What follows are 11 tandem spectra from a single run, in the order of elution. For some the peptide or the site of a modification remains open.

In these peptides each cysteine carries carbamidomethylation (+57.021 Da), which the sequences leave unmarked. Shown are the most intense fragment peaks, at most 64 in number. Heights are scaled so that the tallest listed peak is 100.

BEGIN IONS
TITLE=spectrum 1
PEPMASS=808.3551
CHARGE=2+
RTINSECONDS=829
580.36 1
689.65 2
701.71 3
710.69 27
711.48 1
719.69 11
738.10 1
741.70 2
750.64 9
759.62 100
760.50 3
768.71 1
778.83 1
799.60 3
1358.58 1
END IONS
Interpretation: TRPRS[+79.9663]PS[+79.9663]PVSSER, probability 0.30; else TRPRS[+79.9663]PSPVSS[+79.9663]ER, probability 0.10; else TRPRS[+79.9663]PSPVS[+79.9663]SER, probability 0.10
Neutral mass: 1614.696 Da
Peak identities for the first candidate: b5-H3PO4 580.36, precursor-H3PO4++ 759.62, precursor-H2O++ 799.60

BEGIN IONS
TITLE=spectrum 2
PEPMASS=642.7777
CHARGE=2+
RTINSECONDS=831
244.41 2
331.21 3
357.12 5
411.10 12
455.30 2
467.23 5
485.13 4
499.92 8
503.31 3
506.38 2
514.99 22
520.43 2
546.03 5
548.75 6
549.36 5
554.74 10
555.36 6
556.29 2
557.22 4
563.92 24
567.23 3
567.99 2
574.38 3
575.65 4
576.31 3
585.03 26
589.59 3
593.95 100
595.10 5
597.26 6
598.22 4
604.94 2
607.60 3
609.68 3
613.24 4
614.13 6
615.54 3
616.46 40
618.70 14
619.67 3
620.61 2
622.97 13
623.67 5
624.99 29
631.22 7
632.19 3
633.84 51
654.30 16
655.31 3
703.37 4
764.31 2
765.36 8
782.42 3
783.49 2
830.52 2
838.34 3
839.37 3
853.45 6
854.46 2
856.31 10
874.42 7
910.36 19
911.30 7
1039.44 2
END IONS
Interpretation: ASSEGAQGSVS[+79.9663]PK, probability 0.95
Neutral mass: 1283.541 Da
Peak identities: y3 411.10, y5 597.26, y6 654.30, y7 782.42, y8 853.45, y9 910.36, y10 1039.44, y11++ 563.92, b6 503.31, b7 631.22, b10 874.42, y7-H2O 764.31, y7-NH3 765.36, y11-H3PO4++ 514.99, y11-H2O++ 554.74, b4-H2O 357.12, b6-H2O 485.13, b7-H2O 613.24, b10-H2O 856.31, precursor-H3PO4++ 593.95, precursor-H2O++ 633.84, b7 isotope 632.19, y6 isotope 655.31, y8 isotope 854.46, y9 isotope 911.30

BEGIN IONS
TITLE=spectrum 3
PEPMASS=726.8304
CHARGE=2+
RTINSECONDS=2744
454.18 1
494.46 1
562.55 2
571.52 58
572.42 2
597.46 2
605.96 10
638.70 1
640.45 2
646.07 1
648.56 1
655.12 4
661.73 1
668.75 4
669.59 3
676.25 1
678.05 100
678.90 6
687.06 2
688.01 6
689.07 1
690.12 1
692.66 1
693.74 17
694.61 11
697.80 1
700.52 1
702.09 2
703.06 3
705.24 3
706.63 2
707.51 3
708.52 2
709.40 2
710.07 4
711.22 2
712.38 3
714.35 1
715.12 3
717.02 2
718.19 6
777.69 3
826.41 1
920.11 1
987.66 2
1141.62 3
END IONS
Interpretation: SGS[+79.9663]PGPLHSVSGYK, probability 0.95
Neutral mass: 1451.646 Da
Peak identities: y6 640.45, y11 1141.62, y11++ 571.52, y12++ 655.12, y12-H3PO4++ 605.96, precursor-H3PO4++ 678.05

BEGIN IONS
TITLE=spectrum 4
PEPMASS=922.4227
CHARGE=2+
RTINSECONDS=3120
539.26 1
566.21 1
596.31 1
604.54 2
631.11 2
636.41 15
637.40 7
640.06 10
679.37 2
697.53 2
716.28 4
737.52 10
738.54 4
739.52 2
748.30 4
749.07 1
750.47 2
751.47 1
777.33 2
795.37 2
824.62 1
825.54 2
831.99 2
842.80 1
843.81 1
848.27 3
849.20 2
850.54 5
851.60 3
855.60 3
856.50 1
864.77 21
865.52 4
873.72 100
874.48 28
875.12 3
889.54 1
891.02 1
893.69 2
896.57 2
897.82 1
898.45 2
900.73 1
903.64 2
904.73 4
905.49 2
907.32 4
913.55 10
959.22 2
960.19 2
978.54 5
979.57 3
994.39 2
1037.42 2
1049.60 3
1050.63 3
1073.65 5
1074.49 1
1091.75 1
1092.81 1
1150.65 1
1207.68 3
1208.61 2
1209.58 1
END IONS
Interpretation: [-17.0265]-QAS[+79.9663]TDAGTAGALTPQHVR, probability 0.70; else [-17.0265]-QAST[+79.9663]DAGTAGALTPQHVR, probability 0.30
Neutral mass: 1842.831 Da
Peak identities for the first candidate: y5 636.41, y6 737.52, y7 850.54, y9 978.54, y10 1049.60, y13++ 640.06, b11 994.39, y8-H2O 903.64, b6-H3PO4 539.26, b7-H3PO4 596.31, b8-H2O 777.33, b9-H2O 848.27, precursor-H3PO4++ 873.72, precursor-H2O++ 913.55, y5 isotope 637.40, y6 isotope 738.54, b9-H2O isotope 849.20, y7 isotope 851.60, y9 isotope 979.57, y10 isotope 1050.63

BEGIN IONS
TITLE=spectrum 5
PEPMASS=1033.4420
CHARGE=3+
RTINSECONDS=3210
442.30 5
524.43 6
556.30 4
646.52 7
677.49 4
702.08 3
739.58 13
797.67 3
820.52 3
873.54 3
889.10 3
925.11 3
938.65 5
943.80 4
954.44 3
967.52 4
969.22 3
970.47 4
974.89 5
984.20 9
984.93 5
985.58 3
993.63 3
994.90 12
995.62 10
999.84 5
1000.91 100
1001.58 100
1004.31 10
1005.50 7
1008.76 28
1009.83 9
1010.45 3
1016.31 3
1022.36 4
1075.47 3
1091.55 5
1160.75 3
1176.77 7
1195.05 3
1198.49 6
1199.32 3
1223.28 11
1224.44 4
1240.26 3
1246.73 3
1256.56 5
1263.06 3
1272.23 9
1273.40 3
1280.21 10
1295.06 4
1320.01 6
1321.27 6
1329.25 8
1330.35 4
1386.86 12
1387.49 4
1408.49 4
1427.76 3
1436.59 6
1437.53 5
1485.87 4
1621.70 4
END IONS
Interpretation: KVVDYSQFQES[+79.9663]DDADEDYGRDSGPPAK, probability 0.90
Neutral mass: 3097.304 Da
Peak identities: y6 556.30, y14++ 739.58, y23++ 1329.25, y24++ 1386.86, y26++ 1485.87, b4 442.30, b7 820.52, b8 967.52, b13 1621.70, b21++ 1272.23, y17-H3PO4++ 889.10, y22-H3PO4++ 1198.49, y23-H3PO4++ 1280.21, b21-H3PO4++ 1223.28, b23-H3PO4++ 1295.06, precursor-H3PO4+++ 1000.91

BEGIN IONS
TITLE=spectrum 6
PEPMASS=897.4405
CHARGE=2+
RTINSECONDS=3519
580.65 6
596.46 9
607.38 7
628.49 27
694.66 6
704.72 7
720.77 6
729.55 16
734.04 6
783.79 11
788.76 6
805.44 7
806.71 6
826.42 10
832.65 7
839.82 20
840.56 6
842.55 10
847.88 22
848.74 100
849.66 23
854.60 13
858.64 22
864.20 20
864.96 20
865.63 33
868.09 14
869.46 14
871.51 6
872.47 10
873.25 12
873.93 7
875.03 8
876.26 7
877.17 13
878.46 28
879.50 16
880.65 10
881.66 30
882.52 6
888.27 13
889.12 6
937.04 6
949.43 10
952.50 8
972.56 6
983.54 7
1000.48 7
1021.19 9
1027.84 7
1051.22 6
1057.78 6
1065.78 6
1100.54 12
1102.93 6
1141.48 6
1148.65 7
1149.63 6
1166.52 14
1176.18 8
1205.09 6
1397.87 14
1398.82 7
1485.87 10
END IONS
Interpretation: TKS[+79.9663]PAEEELTPSAVVR, probability 0.80; else T[+79.9663]KSPAEEELTPSAVVR, probability 0.10
Neutral mass: 1792.866 Da
Peak identities for the first candidate: y6 628.49, y7 729.55, y8 842.55, y13 1397.87, b8 952.50, b10 1166.52, y14-H3PO4++ 734.04, b6-H3PO4 596.46, b7-H2O 805.44, b8-H3PO4 854.60, b10-H2O 1148.65, precursor-H3PO4++ 848.74, y13 isotope 1398.82

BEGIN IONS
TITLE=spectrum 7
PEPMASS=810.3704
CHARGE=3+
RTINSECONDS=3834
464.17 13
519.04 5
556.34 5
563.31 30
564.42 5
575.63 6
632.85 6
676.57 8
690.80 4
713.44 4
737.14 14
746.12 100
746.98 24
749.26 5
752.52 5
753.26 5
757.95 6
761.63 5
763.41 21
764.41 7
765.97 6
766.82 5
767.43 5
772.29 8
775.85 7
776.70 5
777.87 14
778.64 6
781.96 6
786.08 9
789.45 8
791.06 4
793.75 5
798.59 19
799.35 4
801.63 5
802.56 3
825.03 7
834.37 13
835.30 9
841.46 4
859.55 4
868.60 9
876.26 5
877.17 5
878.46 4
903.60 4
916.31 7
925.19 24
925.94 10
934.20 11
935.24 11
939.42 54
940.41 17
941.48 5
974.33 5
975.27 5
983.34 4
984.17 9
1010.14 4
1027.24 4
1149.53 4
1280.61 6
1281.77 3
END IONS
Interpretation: ASSSRSS[+79.9663]PVPIDDDTASIVSSDR, probability 0.65; else AS[+79.9663]SSRSSPVPIDDDTASIVSSDR, probability 0.10; else ASSSRS[+79.9663]SPVPIDDDTASIVSSDR, probability 0.10; else ASS[+79.9663]SRSSPVPIDDDTASIVSSDR, probability 0.10
Neutral mass: 2428.089 Da
Peak identities for the first candidate: y4 464.17, y5 563.31, y6 676.57, y7 763.41, y8 834.37, y12 1280.61, y14++ 746.12, b9 939.42, b11 1149.53, b15++ 798.59, b18++ 934.20, y14-H2O++ 737.14, y17-H3PO4++ 878.46, b9-H3PO4 841.46, b15-H3PO4++ 749.26, b17-H2O++ 868.60, b18-H2O++ 925.19, precursor-H3PO4+++ 777.87, y5 isotope 564.42, y7 isotope 764.41, y8 isotope 835.30, b9 isotope 940.41, y12 isotope 1281.77

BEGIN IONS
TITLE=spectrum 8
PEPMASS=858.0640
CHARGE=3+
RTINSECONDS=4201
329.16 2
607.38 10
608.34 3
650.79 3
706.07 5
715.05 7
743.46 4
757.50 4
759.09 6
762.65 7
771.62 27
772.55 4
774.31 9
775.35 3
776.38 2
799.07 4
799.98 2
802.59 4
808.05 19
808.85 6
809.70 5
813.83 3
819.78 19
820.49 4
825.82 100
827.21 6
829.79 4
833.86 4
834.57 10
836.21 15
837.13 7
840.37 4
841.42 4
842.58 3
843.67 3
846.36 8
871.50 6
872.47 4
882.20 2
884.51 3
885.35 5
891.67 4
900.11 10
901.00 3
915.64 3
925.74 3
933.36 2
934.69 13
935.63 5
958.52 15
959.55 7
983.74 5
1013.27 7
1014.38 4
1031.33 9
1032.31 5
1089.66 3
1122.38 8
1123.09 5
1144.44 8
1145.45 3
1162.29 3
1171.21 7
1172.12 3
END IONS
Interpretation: TARPFGIQSPGTSQIEQS[+79.9663]PMM[+15.9949]GR, probability 0.55; else TARPFGIQSPGTSQIEQS[+79.9663]PM[+15.9949]MGR, probability 0.45
Neutral mass: 2571.170 Da
Peak identities for the first candidate: y6 774.31, y8 1031.33, y9 1144.44, y14++ 808.05, b3 329.16, b7 743.46, b8 871.50, b9 958.52, b14++ 715.05, b15++ 771.62, b16++ 836.21, b17++ 900.11, b21++ 1171.21, y7-NH3 885.35, y8-H3PO4 933.36, b18-H3PO4++ 934.69, y5 or b12++ 607.38, y20++ or b21-H3PO4++ 1122.38, precursor-H3PO4+++ 825.82, y6 isotope 775.35, b8 isotope 872.47, b9 isotope 959.55, y8 isotope 1032.31, y9 isotope 1145.45

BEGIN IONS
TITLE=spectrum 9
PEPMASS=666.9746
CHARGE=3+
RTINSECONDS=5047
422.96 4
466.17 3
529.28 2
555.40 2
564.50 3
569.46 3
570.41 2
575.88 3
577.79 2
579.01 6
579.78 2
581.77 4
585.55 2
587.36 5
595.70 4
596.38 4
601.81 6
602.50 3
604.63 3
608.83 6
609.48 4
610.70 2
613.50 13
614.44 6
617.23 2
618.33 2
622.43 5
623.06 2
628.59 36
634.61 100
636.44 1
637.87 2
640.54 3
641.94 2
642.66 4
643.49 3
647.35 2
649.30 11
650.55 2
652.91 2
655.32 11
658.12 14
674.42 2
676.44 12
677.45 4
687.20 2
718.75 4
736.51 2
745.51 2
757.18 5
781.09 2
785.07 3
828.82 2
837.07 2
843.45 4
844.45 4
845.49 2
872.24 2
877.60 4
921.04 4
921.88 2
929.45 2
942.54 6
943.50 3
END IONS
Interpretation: ASSGKSS[+79.9663]PFKVS[+79.9663]PLSFGR, probability 0.50; else ASSGKS[+79.9663]SPFKVS[+79.9663]PLSFGR, probability 0.30; else ASS[+79.9663]GKSSPFKVS[+79.9663]PLSFGR, probability 0.15
Neutral mass: 1997.902 Da
Peak identities for the first candidate: y6 676.44, y7 843.45, y8 942.54, y11++ 658.12, b9 929.45, y7-H3PO4 745.51, y8-H3PO4 844.45, b7-H3PO4 587.36, b12-H3PO4++ 613.50, y11-H2O++ or y11-NH3++ 649.30, precursor-H3PO4+++ 634.61, y6 isotope 677.45, y8-H3PO4 isotope 845.49, y8 isotope 943.50

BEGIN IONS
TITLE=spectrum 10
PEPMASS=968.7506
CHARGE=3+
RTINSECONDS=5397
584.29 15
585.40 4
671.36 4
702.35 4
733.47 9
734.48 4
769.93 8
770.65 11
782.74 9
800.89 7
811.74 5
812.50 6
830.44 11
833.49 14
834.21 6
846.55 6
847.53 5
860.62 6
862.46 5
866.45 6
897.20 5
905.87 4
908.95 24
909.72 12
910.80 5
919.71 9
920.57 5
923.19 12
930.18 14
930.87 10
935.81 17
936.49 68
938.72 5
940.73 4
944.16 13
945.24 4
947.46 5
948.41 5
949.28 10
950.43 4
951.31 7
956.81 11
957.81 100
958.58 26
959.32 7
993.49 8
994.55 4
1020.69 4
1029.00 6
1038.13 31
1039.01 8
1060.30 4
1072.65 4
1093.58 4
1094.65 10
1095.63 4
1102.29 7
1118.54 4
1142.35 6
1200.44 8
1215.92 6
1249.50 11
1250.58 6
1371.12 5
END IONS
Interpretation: ATGDEDLQTENS[+79.9663]PDQETFLEESLQK, probability 0.85; else ATGDEDLQT[+79.9663]ENSPDQETFLEESLQK, probability 0.05
Neutral mass: 2903.230 Da
Peak identities for the first candidate: y6 733.47, y7 846.55, y8 993.49, y9 1094.65, y13++ 782.74, y15++ 923.19, y17++ 1038.13, b7 702.35, b8 830.44, b17++ 956.81, y16-H3PO4++ 938.72, b8-H2O 812.50, precursor-H3PO4+++ 936.49, y6 isotope 734.48, y8 isotope 994.55, y9 isotope 1095.63

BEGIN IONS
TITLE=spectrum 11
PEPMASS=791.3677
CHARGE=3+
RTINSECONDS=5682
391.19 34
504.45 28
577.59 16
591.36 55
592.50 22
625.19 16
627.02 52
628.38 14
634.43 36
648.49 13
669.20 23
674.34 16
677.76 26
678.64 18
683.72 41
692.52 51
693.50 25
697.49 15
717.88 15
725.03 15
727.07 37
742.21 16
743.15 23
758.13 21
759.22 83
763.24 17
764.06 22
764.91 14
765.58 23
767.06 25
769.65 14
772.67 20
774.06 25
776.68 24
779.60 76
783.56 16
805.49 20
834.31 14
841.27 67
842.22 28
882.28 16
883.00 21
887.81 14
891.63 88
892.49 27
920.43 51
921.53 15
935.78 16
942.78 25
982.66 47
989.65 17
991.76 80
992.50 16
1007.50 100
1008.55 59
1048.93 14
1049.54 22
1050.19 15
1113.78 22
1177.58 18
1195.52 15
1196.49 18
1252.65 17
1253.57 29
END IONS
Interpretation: RGSVVS[+79.9663]EVDDAGISDLTSLDEK, probability 0.55; else RGS[+79.9663]VVSEVDDAGISDLTSLDEK, probability 0.45
Neutral mass: 2371.081 Da
Peak identities for the first candidate: y3 391.19, y5 591.36, y6 692.52, y7 805.49, y8 920.43, y9 1007.50, y11 1177.58, y12++ 625.19, b11 1195.52, b12 1252.65, b12++ 627.02, b13++ 683.72, b14++ 727.07, b16++ 841.27, b17++ 891.63, b19++ 991.76, b20++ 1048.93, b21++ 1113.78, b7-H3PO4 697.49, b13-H3PO4++ 634.43, b14-H2O++ 717.88, b19-H3PO4++ 942.78, b19-H2O++ 982.66, y4 or y9++ 504.45, y6-H2O or b13-H2O++ 674.34, y5 isotope 592.50, y6 isotope 693.50, y8 isotope 921.53, y9 isotope 1008.55

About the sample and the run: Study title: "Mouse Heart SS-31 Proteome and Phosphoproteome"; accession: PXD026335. The material is from Mus musculus. The sample: material: heart; extract: phosphopeptide enrichment (Fe-IMAC); method: LTQ Orbitrap Velos, CID ion trap MS/MS. For digestion, trypsin was used. MS/MS fragmentation: CID. Expect fragment mass errors of up to 0.5 m/z.